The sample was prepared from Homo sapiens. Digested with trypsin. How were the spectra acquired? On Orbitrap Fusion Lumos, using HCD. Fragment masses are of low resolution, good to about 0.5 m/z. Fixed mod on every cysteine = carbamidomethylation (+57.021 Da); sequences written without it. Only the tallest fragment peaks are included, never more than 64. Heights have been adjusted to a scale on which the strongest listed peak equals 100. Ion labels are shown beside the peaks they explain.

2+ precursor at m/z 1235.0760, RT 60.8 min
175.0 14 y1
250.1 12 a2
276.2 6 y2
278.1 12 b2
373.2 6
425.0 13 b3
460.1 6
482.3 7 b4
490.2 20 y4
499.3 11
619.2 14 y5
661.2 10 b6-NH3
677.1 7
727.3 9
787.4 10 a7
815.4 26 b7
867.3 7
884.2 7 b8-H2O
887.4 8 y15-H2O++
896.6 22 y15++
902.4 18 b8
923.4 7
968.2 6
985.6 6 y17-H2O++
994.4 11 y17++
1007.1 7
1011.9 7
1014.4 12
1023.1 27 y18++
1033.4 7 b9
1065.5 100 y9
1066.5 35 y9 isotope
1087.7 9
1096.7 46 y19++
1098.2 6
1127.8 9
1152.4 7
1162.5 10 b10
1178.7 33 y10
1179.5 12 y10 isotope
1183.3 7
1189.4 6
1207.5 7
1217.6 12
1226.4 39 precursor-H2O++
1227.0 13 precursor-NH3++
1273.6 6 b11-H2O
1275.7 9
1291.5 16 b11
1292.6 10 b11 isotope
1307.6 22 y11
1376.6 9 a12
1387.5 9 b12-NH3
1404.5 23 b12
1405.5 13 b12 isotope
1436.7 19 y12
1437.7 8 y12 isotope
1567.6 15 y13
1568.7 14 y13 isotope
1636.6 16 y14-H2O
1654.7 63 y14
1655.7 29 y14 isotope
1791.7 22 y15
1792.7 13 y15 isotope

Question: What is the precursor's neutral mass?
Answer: By the relation M = (m/z − 1.00728) × 2, M is 2468.137 Da.

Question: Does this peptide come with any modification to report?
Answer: No modification to report.

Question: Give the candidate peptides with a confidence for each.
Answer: NYFGPVHSMEELPGYEETLTR
Chance of being right: 99%
Next best: -

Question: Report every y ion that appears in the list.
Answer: y1, y2, y4, y5, y9, y10, y11, y12, y13, y14, y15, y17, y18 and y19.

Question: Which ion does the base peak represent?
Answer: The peak at m/z 1065.5 belongs to y9, i.e. the last 9 residues (PGYEETLTR), charge 1+.

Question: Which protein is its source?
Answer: E3 ubiquitin-protein ligase RNF123 (RNF123, Q5XPI4), residues 879 to 899.

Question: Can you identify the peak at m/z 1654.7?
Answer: The signal at m/z 1654.7 corresponds to y14, namely the last 14 residues (SMEELPGYEETLTR), charge 1+.